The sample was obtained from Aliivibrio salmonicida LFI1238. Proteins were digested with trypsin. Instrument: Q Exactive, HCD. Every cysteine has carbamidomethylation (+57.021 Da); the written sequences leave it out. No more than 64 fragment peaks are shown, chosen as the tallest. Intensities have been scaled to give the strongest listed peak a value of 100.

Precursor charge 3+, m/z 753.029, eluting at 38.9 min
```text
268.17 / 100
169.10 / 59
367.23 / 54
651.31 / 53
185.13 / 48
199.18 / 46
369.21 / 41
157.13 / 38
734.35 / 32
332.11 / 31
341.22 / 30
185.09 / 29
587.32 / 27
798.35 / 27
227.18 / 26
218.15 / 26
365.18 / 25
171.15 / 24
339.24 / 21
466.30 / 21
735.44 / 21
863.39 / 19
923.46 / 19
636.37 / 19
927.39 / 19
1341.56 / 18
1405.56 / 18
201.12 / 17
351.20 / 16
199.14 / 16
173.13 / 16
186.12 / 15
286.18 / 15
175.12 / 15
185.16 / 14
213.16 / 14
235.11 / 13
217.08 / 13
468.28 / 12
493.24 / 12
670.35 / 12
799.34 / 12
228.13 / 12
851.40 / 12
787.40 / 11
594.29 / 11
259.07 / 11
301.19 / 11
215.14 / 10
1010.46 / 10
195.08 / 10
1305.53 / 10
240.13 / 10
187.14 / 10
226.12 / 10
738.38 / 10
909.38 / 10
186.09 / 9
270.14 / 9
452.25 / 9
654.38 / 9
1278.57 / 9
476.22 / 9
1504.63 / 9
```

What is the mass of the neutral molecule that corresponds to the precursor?
Neutral mass: 2256.065 Da; formula: (m/z − 1.00728) × 3.

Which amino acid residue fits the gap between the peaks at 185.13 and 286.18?
They sit 101.05 apart, and that matches threonine (T) (residue mass 101.05).

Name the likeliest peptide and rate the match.
LATTPAVVVTDDFEM[+15.9949]GTQM[+15.9949]AK
Confidence: firm

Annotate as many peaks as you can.
157.13 (a2); 185.13 (b2); 201.12 (y2-NH3); 218.15 (y2); 268.17 (b3-H2O); 270.14 (int TPA); 286.18 (b3); 301.19 (y3-CH4SO); 332.11 (int TDD); 365.18 (y3); 367.23 (int PAVV); 369.21 (b4-H2O); 466.30 (int PAVVV); 476.22 (y4-NH3); 493.24 (y4); 587.32 (y6-CH4SO); 594.29 (y5); 636.37 (b7-H2O); 651.31 (y6); 654.38 (b7); 734.35 (y7-CH4SO); 735.44 (b8-H2O); 798.35 (y7); 863.39 (y8-CH4SO); 909.38 (y8-H2O); 927.39 (y8); 1010.46 (y9-CH4SO); 1341.56 (y12-CH4SO); 1405.56 (y12); 1504.63 (y13)

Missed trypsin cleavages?
No missed cleavages.

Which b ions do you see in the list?
b2, b3 and b7.

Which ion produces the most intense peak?
mz=268.17; ion=b3-H2O; description=the first 3 residues (LAT), charge 1+ after loss of water